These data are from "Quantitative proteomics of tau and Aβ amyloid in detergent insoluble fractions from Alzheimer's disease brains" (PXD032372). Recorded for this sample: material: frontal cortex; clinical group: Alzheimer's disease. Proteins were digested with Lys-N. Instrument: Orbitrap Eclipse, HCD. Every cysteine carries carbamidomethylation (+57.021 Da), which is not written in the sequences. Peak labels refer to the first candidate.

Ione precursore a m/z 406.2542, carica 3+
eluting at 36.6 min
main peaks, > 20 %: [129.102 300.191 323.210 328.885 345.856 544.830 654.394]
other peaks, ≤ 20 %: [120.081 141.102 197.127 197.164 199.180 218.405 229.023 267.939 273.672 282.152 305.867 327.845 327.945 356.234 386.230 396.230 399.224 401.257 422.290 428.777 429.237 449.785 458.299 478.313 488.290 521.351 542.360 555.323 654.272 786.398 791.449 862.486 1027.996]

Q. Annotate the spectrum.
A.
ion	m/z
PV internal	197.13
b5-17^2	273.67
b6-17^2	323.21
y7^2	396.23
y4	399.22
b7-17^2	401.26
b8-17^2	449.79
b8^2	458.30
y9^2	488.29
y10^2	544.83
y5	555.32
y6	654.39
y7	791.45
y8	862.49

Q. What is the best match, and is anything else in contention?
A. KLLAHVRPPVS
Assignment confidence: confident

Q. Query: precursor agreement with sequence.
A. theoretical_mz=406.2557; error=-3.6 ppm.

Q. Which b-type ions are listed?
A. b8.

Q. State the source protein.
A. ATP-dependent 6-phosphofructokinase, muscle type (PFKM, P08237), residues 386 to 396.